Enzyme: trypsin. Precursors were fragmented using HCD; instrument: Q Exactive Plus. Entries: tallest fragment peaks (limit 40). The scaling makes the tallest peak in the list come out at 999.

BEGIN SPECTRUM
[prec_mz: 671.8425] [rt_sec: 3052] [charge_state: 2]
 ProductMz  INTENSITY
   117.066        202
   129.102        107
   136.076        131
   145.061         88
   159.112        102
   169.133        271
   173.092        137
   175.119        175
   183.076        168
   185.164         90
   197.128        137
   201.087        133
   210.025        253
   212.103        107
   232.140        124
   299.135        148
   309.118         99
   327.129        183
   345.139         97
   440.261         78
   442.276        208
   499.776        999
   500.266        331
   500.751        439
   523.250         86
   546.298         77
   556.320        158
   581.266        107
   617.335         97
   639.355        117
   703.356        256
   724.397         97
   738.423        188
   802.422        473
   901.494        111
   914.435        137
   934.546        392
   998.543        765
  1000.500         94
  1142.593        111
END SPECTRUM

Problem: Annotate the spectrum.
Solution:
mz,ion
175.119,y1+ +R
232.140,y2+ +G
442.276,y4+ +PI
556.320,y5+ +N
703.356,y6+ +M[Oxidation]
802.422,y7+ +V
901.494,y8+ +V
998.543,y9+ +P
499.776,y9++
1142.593,y11+ +GS
201.087,b2+ +EA
345.139,b4+ +GS
639.355,y6-CH4SO+
738.423,y7-CH4SO+
934.546,y9-CH4SO+
183.076,b2-H2O+
327.129,b4-H2O+
523.250,b6-H2O+
173.092,a2+
117.066,int GS-CO
145.061,int GS
169.133,int PV-CO
197.128,int PV
212.103,int NP

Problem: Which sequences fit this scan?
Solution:
  EAGSPVVM[Oxidation]NPIGR (99%)

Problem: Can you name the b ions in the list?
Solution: b2 and b4.

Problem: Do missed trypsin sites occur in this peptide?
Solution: No missed sites.

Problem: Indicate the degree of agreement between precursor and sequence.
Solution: The calculated m/z comes out at 671.8428, for an error of -0.5 ppm.

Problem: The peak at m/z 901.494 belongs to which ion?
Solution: m/z 901.494, ion y8+, the last 8 residues (VVMNPIGR), charge 1+.